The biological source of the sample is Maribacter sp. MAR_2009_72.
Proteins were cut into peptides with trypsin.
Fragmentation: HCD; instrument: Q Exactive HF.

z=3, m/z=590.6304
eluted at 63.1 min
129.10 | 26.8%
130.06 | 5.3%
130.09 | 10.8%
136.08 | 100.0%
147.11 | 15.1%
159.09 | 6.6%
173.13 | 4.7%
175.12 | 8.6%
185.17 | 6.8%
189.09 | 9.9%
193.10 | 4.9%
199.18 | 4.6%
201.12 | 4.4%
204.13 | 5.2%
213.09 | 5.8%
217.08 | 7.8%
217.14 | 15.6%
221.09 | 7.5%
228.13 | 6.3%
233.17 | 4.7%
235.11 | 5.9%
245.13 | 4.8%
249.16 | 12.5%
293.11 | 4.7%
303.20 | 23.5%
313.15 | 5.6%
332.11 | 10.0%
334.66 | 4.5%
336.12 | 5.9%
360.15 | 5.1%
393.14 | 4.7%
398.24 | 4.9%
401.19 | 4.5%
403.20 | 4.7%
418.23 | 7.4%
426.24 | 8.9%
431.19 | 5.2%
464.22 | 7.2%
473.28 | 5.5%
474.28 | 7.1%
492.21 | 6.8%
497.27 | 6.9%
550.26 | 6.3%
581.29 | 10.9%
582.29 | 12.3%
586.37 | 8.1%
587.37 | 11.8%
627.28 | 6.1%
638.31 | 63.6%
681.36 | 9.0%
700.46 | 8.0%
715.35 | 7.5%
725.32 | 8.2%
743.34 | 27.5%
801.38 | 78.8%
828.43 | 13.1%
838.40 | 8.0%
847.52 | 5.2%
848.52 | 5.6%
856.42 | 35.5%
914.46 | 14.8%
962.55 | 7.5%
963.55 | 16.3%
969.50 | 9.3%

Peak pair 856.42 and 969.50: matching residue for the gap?
With a residue mass of 113.08, leucine or isoleucine (L/I) matches the gap of 113.08.

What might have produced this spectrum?
APDFPTGGIIYGYDGVK
Conf.: firm, 99%

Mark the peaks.
147.11 → y1
303.20 → y3
418.23 → y4
581.29 → y5
638.31 → y6
801.38 → y7
401.19 → y7^2+
914.46 → y8
431.19 → b4
743.34 → b8
856.42 → b9
969.50 → b10
129.10 → y1-H2O
130.09 → y1-NH3
725.32 → b8-H2O
403.20 → a4
828.43 → a9
193.10 → internal YG-CO
213.09 → internal PD
221.09 → internal YG
228.13 → internal GGI
313.15 → internal PTGG
336.12 → internal GYD
360.15 → internal PDF
393.14 → internal GYDG
426.24 → internal PTGGI
136.08 → immonium Y